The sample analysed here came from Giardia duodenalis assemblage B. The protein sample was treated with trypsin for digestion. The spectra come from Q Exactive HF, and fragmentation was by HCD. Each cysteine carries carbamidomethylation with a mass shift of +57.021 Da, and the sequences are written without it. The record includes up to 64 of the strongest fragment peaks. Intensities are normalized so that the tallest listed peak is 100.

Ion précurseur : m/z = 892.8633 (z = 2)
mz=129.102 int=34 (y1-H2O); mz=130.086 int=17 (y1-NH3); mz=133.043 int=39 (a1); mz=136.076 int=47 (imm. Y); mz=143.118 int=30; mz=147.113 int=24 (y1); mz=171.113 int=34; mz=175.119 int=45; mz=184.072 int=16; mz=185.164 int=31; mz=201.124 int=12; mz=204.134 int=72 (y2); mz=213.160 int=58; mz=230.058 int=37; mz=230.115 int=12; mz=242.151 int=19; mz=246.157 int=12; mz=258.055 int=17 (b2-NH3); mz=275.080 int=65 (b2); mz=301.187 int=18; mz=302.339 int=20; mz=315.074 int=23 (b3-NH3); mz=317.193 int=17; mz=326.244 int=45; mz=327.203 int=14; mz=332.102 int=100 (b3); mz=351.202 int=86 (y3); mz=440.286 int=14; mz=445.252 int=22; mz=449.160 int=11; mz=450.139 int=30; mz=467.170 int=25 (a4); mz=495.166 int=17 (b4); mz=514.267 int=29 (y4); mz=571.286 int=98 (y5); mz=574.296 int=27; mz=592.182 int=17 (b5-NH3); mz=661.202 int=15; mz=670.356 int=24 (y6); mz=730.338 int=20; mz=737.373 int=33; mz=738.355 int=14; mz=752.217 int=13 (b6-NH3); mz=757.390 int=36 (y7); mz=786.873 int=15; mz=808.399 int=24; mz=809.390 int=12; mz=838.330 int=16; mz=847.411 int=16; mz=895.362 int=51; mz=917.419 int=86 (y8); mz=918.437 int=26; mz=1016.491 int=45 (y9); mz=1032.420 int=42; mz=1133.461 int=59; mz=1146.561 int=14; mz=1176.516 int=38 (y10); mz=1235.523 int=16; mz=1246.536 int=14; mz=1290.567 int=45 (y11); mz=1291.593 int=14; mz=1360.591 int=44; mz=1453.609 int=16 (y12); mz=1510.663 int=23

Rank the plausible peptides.
  CNGYNCVCSVGYFGK [secure]

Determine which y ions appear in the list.
y1, y2, y3, y4, y5, y6, y7, y8, y9, y10, y11 and y12.

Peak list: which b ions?
b2, b3 and b4.

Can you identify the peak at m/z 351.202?
The signal at m/z 351.202 is annotated y3: the last 3 residues (FGK), charge 1+.